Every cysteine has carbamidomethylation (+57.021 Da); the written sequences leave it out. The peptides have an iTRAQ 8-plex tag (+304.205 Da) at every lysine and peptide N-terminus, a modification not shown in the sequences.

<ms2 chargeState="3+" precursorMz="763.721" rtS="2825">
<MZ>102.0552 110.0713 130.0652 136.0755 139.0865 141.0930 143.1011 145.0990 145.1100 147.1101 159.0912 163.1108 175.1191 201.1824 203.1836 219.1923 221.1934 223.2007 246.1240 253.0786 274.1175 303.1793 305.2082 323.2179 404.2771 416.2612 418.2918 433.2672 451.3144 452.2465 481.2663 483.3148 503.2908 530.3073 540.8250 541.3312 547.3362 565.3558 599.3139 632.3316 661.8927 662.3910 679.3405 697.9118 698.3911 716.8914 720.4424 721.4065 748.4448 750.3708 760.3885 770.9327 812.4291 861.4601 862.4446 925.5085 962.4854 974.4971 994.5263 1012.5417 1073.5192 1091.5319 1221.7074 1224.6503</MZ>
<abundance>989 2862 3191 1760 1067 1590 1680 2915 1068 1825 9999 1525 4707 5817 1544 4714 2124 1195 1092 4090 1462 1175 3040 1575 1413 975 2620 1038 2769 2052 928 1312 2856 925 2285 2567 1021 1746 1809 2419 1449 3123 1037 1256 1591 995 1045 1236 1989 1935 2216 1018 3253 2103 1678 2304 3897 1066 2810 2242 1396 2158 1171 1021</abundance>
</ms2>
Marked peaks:
m/z 175.1191: y1
m/z 303.1793: y2
m/z 416.2612: y3
m/z 503.2908: y4
m/z 632.3316: y5
m/z 760.3885: y6
m/z 962.4854: y8
m/z 1091.5319: y9
m/z 452.2465: b1
m/z 599.3139: b2
m/z 698.3911: b3
m/z 812.4291: b5
m/z 925.5085: b6
m/z 1012.5417: b7
m/z 1073.5192: y9-H2O
m/z 994.5263: b7-H2O
m/z 102.0552: imm(E)
m/z 159.0912: imm(W)
ID: M[Oxidation]FVGGLSWETTQESLQR
Posterior probability: 0.99
Other candidates: none found
PTMs: oxidation on M1
Formula: C93[13C]7H157N26[15N]O32S
Bonds covered: 14 of 16
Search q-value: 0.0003
Protein match: Putative heterogeneous nuclear ribonucleoprotein 27C isoform X7 (C7M84_015083, A0A3R7Q2L3)
Protein positions: 1-17
Observed mass: 2288.141 Da
Stretches of unproven order: none

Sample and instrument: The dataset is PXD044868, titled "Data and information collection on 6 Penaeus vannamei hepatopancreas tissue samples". The sample was obtained from Penaeus vannamei. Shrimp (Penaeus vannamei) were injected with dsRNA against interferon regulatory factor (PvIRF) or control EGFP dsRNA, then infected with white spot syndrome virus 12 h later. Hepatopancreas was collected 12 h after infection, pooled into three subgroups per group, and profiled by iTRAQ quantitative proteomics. Conditions of this sample: material: hepatopancreas; treatment: white spot syndrome virus infection; time: 12 h post infection. Proteolysis was carried out with trypsin. What were the spectra measured on? Q Exactive HF.